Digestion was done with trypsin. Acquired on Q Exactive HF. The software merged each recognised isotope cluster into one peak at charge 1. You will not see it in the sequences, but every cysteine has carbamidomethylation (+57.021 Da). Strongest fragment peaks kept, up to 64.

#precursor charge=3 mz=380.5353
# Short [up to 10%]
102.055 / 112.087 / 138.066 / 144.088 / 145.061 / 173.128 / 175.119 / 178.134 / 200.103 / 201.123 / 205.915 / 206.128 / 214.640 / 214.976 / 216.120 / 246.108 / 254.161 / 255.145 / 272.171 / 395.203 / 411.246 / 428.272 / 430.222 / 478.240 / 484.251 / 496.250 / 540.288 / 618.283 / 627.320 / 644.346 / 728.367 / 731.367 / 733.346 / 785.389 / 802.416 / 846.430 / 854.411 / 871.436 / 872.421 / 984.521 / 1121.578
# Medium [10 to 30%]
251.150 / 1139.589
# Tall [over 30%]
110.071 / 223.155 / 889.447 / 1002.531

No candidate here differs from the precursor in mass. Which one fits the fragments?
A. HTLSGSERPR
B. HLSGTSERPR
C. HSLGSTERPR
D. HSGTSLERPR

The answer is HLSGTSERPR, option B. b and y ions matched in the spectrum: 7 for A, 11 for B, 7 for C and 5 for D.

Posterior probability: 99%
Explained peaks: Imm-E 102.055; Imm-H 110.071; Imm-R-NH3 112.087; int SG 145.061; int LS-CO 173.128; y1 175.119; int LS 201.123; y3-NH3^2 206.128; y3^2 214.640; a2 223.155; int SGT 246.108; b2 251.150; y2-H2O 254.161; y2-NH3 255.145; y2 272.171; b4 395.203; y3-NH3 411.246; y3 428.272; b5-H2O 478.240; b5 496.250; y4-NH3 540.288; y5-NH3 627.320; y5 644.346; y6-NH3 728.367; y7-NH3 785.389; y7 802.416; y8-H2O 871.436; y8-NH3 872.421; y8 889.447; y9-H2O 984.521; y9 1002.531; precursor 1139.589